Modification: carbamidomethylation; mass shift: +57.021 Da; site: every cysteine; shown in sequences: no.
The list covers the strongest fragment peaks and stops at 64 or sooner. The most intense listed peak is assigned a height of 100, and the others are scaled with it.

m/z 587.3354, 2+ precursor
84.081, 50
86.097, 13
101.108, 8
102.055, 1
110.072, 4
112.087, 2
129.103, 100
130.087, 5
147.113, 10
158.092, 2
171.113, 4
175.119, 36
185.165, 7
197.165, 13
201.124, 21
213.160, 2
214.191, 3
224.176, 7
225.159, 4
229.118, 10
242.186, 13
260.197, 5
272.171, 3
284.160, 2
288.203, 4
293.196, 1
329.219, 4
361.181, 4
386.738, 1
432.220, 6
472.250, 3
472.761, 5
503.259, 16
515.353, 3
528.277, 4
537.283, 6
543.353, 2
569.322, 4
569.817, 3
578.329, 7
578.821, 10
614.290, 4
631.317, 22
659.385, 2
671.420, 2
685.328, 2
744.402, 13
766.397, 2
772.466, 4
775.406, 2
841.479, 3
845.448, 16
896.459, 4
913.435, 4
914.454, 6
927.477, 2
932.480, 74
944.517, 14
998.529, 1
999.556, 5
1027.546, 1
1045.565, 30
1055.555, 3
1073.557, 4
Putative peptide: KLSTLQAAADR
Match probability: 0.99
Mods: none
Elemental formula: C49H88N16O17
Precursor mass error: +4.2 ppm
Share of listed intensity explained: 60%
Bonds covered: 9 of 10
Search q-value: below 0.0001
Organism: Frankia alni
Order taken from the database: A9-D10
What each peak is:
175.119 y1
361.181 y3
432.220 y4
503.259 y5
631.317 y6
744.402 y7
845.448 y8
932.480 y9
1045.565 y10
242.186 b2
329.219 b3
543.353 b5
999.556 b10
158.092 y1-NH3
614.290 y6-NH3
1027.546 y10-H2O
224.176 b2-H2O
225.159 b2-NH3
101.108 a1
214.191 a2
515.353 a5
578.329 precursor-H2O^2+
578.821 precursor-NH3^2+
201.124 internal LS
84.081 immonium K-NH3
86.097 immonium L/I
112.087 immonium R-NH3
Likely co-fragmented peptide: VEGDLNREIK [z=2] - y1 147.113, b2 229.118, y2 260.197, y5 659.385, y6 772.466, b8 913.435, y8 944.517, y9 1073.557

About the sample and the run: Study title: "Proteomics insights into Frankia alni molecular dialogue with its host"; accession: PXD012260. Taxon: Frankia alni ACN14a. Conditions of this sample: strain: ACN14a. Proteolytic enzyme: trypsin. The measurements were made on Q Exactive.